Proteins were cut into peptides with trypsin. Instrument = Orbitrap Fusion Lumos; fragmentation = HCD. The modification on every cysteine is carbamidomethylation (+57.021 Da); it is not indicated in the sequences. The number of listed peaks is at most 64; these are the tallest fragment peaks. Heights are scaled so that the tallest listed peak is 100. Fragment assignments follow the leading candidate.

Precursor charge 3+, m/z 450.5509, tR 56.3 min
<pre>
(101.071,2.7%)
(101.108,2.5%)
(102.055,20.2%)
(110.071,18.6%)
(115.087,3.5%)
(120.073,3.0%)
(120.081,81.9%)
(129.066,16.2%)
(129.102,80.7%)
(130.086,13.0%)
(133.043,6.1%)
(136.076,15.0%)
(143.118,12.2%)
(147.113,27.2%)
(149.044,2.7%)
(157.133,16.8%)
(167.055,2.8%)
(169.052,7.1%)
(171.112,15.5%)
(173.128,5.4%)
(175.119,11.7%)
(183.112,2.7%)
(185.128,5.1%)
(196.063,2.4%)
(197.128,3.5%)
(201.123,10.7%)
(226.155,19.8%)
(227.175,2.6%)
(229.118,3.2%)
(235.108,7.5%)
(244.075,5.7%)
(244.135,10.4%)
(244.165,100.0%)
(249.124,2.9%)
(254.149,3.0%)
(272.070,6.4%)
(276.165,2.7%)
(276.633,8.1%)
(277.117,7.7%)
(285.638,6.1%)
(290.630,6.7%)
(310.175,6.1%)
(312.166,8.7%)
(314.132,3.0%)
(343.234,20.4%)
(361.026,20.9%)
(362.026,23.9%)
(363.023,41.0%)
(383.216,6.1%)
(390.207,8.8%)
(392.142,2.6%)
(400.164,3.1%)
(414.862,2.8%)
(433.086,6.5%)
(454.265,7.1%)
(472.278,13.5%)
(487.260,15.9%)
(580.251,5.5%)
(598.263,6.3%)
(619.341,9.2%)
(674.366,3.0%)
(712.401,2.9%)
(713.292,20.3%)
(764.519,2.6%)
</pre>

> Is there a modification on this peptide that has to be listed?
None to report.

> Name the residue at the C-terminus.
Lysine, symbol K.

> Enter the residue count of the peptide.
Its length is 11 residues.

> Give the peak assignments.
147.113 is y1 | 244.165 is y2 | 343.234 is y3 | 472.278 is y4 | 619.341 is y5 | 310.175 is y5 2+ | 129.102 is y1-H2O | 130.086 is y1-NH3 | 226.155 is y2-H2O | 454.265 is y4-H2O | 272.070 is b2-H2O | 400.164 is b3-H2O | 598.263 is b5-H2O | 713.292 is b6-H2O | 102.055 is a1 | 197.128 is internal VP | 201.123 is internal EV-CO | 229.118 is internal EV | 249.124 is internal FE-CO | 277.117 is internal FE | 314.132 is internal PTD | 392.142 is internal DFE | 101.108 is Imm-K | 120.081 is Imm-F | 133.043 is Imm-C(cam)

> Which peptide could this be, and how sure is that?
ECKPTDFEVPK (0.99)

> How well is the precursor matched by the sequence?
The calculated value is m/z 450.5517, and the resulting error is -1.8 ppm.

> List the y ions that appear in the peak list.
y1, y2, y3, y4 and y5.